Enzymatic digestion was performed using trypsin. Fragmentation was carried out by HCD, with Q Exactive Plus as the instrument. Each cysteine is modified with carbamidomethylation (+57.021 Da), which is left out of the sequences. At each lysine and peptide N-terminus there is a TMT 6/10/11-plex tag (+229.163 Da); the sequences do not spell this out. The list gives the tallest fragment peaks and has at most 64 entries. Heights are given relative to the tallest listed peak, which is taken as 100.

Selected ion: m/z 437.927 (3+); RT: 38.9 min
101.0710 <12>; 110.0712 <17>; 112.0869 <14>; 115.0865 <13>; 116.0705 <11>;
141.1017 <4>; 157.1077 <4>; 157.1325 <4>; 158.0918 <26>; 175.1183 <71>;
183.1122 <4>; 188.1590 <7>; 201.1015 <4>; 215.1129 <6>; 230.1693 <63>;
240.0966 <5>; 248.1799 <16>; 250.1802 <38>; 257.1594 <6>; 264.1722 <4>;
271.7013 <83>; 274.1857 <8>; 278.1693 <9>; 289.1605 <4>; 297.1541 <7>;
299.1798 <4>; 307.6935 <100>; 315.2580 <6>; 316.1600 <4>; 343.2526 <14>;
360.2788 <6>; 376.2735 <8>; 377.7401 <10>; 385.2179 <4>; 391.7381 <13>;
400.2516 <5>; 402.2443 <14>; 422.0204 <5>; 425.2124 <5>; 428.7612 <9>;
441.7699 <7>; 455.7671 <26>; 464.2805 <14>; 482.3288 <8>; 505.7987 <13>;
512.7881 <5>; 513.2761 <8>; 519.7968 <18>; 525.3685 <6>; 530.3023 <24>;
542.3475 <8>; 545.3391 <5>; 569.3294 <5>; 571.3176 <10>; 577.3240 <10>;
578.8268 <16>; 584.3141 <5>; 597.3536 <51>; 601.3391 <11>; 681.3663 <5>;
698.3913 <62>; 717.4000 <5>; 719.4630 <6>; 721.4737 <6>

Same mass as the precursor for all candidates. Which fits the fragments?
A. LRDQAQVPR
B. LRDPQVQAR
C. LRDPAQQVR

Answer: C
b and y ions matched in the spectrum: 6 for A, 7 for B and 13 for C.

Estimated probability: 0.99
Fragment annotation:
| m/z | ion |
|---|---|
| 101.0710 | immonium Q |
| 112.0869 | immonium R-NH3 |
| 157.1077 | y1-H2O |
| 158.0918 | y1-NH3 |
| 175.1183 | y1 |
| 230.1693 | intact tag |
| 250.1802 | b2++ |
| 257.1594 | y2-NH3 |
| 274.1857 | y2 |
| 297.1541 | internal-PAQ |
| 299.1798 | b3-NH3++ |
| 307.6935 | b3++ |
| 315.2580 | a1 |
| 343.2526 | b1 |
| 385.2179 | y3-NH3 |
| 391.7381 | b5++ |
| 402.2443 | y3 |
| 425.2124 | internal-PAQQ |
| 455.7671 | b6++ |
| 482.3288 | b2-NH3 |
| 513.2761 | y4-NH3 |
| 519.7968 | b7++ |
| 530.3023 | y4 |
| 569.3294 | b8++ |
| 584.3141 | y5-NH3 |
| 597.3536 | b3-NH3 |
| 601.3391 | y5 |
| 681.3663 | y6-NH3 |
| 698.3913 | y6 |